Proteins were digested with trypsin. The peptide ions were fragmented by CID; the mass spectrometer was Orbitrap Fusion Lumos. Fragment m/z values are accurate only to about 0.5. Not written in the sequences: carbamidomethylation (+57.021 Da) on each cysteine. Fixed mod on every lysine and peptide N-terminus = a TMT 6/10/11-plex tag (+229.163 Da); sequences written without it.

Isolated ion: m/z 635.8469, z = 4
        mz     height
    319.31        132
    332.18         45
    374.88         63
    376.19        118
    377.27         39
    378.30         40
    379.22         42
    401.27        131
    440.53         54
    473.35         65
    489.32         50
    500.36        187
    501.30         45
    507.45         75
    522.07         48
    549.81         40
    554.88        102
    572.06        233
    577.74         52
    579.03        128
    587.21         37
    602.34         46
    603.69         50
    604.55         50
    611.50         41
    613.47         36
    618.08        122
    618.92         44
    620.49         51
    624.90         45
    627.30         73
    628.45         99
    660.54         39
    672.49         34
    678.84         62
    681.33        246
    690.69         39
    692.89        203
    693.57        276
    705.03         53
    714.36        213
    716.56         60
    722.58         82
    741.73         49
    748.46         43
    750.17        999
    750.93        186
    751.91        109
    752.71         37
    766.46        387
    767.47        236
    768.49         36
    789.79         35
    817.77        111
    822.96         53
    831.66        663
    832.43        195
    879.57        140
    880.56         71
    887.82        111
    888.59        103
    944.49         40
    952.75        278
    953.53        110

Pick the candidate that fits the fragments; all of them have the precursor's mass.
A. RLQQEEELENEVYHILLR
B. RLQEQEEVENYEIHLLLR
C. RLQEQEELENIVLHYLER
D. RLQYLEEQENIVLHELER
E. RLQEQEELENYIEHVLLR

(E)

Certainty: 0.99
Matched peaks: y3+ +LLR (401.27) | y4+ +V (500.36) | y5++ +H (319.31) | y6+ +E (766.46) | y7+ +I (879.57) | y9++ +NY (579.03) | b3+ +RLQ (627.30) | b7++ (572.06) | b8++ +L (628.45) | b9++ +E (692.89) | b10++ +N (750.17) | b11++ +Y (831.66) | b12++ +I (887.82) | b13++ +E (952.75) | b15+++ +HV (714.36) | y6-H2O+ (748.46) | b14+++ or y16+++ (681.33) | y4+ iso1 (501.30) | y6+ iso1 (767.47) | y7+ iso1 (880.56)